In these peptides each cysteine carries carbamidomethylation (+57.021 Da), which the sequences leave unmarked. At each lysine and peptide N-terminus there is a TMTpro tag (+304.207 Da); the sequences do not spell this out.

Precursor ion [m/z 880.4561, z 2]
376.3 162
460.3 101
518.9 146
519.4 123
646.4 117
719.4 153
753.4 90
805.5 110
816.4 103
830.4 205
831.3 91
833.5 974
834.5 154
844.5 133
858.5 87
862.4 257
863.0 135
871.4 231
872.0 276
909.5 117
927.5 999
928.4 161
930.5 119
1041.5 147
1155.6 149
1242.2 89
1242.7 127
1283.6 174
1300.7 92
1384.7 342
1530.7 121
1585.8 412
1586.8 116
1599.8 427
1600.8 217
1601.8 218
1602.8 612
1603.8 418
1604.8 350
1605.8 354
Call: ATQNNPPSWGLDR (99%)
Formula: C70[13C]7H119N21[15N]2O24
Calculated mass: 1758.8974 Da
Bond coverage: 9 of 12
Organism: Streptomyces formicae
Observed mass: 1758.898 Da
Order not shown by the fragments: P7-S8, G10-D12
Peak annotations:
ion	m/z
y8	927.5
b5	833.5
b12	1585.8
y12	1384.7
p-H2O 2+	871.4
y7	830.4
y11	1283.6
b1	376.3
y8 M+1	928.4
b5 M+1	834.5
b4	719.4
y10	1155.6
y9	1041.5
b6	930.5
y8-H2O	909.5
y5	646.4
b12 M+1	1586.8
a5	805.5
b5-NH3	816.4
y4	460.3
b9	1300.7
y7 M+1	831.3

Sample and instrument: Species: Streptomyces formicae. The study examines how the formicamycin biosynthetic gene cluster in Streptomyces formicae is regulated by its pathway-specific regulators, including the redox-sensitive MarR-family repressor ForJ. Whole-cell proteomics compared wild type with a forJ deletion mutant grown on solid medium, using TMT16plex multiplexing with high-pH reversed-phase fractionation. Digestion was done with trypsin. Acquisition: CID on Orbitrap Eclipse. MS2 resolution: low (0.5 m/z tolerance).